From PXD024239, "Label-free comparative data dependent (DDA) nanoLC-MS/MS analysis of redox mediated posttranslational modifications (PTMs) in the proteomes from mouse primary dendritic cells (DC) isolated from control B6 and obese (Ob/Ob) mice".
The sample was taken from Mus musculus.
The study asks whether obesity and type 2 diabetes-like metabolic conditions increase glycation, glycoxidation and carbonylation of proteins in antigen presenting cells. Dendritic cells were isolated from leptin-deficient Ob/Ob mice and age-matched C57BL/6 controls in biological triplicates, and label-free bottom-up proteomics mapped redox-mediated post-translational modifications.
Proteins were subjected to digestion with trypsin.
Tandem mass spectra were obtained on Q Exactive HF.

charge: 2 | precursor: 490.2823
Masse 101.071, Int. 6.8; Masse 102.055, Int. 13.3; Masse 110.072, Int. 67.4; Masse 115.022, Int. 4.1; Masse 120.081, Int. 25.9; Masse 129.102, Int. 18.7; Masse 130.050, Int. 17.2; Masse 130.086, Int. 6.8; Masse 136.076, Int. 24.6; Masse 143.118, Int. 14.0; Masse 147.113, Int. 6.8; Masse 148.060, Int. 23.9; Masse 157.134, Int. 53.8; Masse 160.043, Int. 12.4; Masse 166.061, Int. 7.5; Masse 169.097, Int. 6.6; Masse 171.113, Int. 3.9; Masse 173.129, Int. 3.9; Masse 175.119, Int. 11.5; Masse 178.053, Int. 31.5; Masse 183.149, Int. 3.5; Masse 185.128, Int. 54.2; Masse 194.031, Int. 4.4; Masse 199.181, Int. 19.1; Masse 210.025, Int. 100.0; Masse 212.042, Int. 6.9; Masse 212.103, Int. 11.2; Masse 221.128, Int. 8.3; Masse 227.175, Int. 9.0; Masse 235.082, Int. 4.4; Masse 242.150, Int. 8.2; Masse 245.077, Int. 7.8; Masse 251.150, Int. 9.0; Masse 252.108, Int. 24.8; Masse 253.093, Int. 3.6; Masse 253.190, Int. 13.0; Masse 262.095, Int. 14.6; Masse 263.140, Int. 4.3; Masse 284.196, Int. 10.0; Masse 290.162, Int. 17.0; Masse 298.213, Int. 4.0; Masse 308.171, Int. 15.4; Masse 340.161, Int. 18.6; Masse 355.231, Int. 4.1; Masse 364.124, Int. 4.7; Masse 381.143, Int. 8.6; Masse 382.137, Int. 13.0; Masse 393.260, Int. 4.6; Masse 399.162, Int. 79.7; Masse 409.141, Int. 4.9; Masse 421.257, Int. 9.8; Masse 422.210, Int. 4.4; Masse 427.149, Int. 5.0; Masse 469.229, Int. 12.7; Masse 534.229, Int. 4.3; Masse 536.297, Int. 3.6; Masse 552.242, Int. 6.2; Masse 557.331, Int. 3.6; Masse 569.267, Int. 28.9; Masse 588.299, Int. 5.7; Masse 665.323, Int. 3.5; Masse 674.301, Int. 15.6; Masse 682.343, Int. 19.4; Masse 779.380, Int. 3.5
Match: LAILGIHNE [0.95]
PTMs: none | Chemical formula: C44H74N12O13 | Calculated mass: 978.5498 Da | Mass error: +0.2 ppm | Intensity explained: 42% | Backbone bonds with an ion: 5 of 8 | Species: Mus musculus | Observed mass: 978.550 Da
Marked peaks:
E immonium: 102.055
H immonium: 110.072
y1-H2O: 130.050
y1: 148.060
a2: 157.134
b2: 185.128
y2-NH3: 245.077
internal ILG: 284.196
b3: 298.213
internal GIH: 308.171
internal AILG: 355.231
y3-NH3: 382.137
y3: 399.162
internal LGIH: 421.257
y5-NH3: 552.242
y5: 569.267
y6-NH3: 665.323